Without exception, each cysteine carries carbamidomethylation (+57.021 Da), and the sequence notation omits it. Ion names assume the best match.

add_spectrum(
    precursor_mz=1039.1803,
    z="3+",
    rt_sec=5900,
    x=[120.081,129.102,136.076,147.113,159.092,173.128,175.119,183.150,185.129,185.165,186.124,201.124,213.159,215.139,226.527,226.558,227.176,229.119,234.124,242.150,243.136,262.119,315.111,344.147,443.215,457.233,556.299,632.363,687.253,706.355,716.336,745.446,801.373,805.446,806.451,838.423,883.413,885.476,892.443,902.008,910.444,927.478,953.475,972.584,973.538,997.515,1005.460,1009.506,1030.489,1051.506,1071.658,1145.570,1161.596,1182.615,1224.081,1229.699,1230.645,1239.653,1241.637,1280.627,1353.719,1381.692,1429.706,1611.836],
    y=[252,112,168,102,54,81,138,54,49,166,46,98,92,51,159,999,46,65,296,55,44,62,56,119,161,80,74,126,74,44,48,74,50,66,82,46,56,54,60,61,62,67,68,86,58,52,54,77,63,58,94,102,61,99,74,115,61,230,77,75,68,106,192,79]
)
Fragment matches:
175.12 y1
1182.62 y10
1239.65 y11
1224.08 y23^2
1280.63 y24^2
213.16 b2
443.22 b4
556.30 b5
997.52 y8-NH3
185.17 a2
344.15 int. LDD
457.23 int. LDDI
120.08 imm F
Candidate sequences: {"VLDDIITDEFTAGDGNSLGPAEIHEFLAR": 0.90}
PTMs: none
Formula: C137H211N35O48
Monoisotopic mass: 3114.5146 Da
Precursor mass error: +1.4 ppm
Backbone bonds with an ion: 7 of 28
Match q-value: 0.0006
Protein match: Proteasome subunit beta (FOMPIDRAFT_144359, S8FEL5)
Residues: 107-135
Neutral mass: 3114.519 Da

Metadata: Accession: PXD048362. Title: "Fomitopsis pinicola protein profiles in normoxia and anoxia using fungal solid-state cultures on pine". Biological source: Fomitopsis pinicola. Protease used: trypsin. Measured on Orbitrap Exploris 480.